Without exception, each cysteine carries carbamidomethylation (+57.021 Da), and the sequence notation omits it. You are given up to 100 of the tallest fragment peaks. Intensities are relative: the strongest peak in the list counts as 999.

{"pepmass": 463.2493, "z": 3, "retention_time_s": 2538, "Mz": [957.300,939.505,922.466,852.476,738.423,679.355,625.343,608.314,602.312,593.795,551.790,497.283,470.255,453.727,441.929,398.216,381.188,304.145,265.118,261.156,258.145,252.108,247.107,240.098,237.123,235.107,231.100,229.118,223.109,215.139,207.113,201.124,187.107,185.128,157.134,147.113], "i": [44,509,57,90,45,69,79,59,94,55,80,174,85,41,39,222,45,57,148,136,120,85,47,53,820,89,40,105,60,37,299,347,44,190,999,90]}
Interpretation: AITYSNLQVHNK
ID confidence: 0.99
Molecular formula: C61H98N18O19
Theoretical neutral mass: 1386.7256 Da
Matched intensity: 75%
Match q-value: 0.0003
Observed mass: 1386.726 Da
Fragment annotation:
147.113 y1
261.156 y2
398.216 y3
497.283 y4
625.343 y5
738.423 y6
852.476 y7
939.505 y8
470.255 y8++
551.790 y9++
602.312 y10++
185.128 b2
381.188 y3-NH3
608.314 y5-NH3
922.466 y8-NH3
593.795 y10-NH3++
157.134 a2
215.139 IT internal
237.123 TY-CO internal
247.107 TY-H2O internal
252.108 HN internal
265.118 TY internal

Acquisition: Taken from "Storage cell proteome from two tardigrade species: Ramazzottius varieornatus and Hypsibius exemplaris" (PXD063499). The study covers Ramazzottius varieornatus and Hypsibius exemplaris. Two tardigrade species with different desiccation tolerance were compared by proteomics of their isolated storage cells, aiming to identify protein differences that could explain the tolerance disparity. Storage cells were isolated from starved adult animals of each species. Recorded for this sample: material: storage cells; treatment: starved 48 h. Proteins were digested with trypsin. For these measurements the instrument was Orbitrap Exploris 480 and fragmentation was done by HCD.